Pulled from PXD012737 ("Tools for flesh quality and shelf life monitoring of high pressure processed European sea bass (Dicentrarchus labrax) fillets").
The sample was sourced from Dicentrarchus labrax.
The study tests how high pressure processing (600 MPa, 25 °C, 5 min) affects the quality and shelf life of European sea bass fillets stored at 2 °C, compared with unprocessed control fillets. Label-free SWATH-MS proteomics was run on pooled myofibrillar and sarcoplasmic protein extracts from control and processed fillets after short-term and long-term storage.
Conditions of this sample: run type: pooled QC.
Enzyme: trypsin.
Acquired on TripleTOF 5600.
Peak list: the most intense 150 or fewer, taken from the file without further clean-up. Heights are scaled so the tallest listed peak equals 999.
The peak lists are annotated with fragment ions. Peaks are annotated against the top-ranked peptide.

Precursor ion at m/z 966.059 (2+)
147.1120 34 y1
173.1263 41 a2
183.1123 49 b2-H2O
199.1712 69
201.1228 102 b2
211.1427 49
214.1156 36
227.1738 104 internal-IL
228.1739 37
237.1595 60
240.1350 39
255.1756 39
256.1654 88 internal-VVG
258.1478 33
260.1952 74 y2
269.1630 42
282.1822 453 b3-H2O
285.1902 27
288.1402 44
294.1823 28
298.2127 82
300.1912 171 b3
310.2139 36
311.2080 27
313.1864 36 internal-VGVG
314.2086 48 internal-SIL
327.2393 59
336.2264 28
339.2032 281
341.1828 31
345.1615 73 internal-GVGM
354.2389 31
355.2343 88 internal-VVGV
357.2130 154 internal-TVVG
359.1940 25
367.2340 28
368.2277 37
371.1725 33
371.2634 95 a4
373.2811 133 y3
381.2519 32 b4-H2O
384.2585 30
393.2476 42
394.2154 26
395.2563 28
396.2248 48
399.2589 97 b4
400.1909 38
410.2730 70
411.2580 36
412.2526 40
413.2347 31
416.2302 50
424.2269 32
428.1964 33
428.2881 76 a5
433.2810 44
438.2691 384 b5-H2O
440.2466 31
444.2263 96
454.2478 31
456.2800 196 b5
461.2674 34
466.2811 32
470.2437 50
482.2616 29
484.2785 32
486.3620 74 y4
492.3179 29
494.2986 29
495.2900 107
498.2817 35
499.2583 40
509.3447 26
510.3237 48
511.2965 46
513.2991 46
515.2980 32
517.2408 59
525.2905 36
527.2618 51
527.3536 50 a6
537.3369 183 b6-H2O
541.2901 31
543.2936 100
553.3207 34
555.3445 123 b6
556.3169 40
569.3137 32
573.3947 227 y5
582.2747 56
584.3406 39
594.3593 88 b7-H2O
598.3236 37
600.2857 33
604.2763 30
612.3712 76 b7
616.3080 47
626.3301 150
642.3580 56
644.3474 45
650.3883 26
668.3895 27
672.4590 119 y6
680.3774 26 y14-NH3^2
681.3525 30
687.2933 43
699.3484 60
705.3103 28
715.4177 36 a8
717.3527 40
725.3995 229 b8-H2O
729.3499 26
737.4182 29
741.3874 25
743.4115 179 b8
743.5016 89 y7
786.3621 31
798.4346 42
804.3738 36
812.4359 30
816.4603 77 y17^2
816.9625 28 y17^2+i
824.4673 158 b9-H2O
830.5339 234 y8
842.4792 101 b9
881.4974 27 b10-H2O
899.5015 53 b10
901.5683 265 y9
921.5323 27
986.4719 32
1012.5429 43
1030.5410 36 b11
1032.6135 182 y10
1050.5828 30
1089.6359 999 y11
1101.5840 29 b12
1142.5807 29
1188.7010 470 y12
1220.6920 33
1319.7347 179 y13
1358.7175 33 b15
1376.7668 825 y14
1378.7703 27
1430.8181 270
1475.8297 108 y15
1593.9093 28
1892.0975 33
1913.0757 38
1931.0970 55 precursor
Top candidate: VTVVGVGMVGMASAVSILLK, 99%
PTMs: none | Cleavages seen: 18 of 19 | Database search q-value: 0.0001 | Protein: L-lactate dehydrogenase (ldha, A0A8C4EFY2) | Precursor neutral mass: 1930.103 Da | Residues whose order the peaks leave open: V1-T2